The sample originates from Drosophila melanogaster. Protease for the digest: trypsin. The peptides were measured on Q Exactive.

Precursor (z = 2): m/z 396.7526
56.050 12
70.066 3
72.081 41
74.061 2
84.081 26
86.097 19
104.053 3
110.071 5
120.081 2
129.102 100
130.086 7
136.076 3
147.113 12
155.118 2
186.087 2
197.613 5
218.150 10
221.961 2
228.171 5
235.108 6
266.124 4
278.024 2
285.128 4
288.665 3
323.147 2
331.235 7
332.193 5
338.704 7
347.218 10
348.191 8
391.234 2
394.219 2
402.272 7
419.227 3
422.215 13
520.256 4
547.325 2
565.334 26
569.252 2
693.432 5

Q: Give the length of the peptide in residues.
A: Its length is 7 residues.

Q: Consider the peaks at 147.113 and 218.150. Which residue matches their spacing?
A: A residue mass of 71.037, that of alanine (A), matches the observed gap of 71.037.

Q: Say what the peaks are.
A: 147.113 [y1 +K], 218.150 [y2 +A], 331.235 [y3 +L], 402.272 [y4 +A], 565.334 [y5 +Y], 693.432 [y6 +K], 347.218 [y6^2+], 228.171 [b2 +VK], 391.234 [b3 +Y], 129.102 [y1-H2O], 130.086 [y1-NH3], 338.704 [y6-NH3^2+], 235.108 [internal YA], 348.191 [internal YAL], 419.227 [internal YALA], 72.081 [immonium V], 84.081 [immonium K-NH3], 86.097 [immonium L/I], 136.076 [immonium Y]

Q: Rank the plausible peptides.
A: VKYALAK
How sure: very strong, 99%

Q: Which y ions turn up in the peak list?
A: y1, y2, y3, y4, y5 and y6.

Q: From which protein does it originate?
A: Small ribosomal subunit protein uS4 (RpS9, P55935), residues 47 to 53.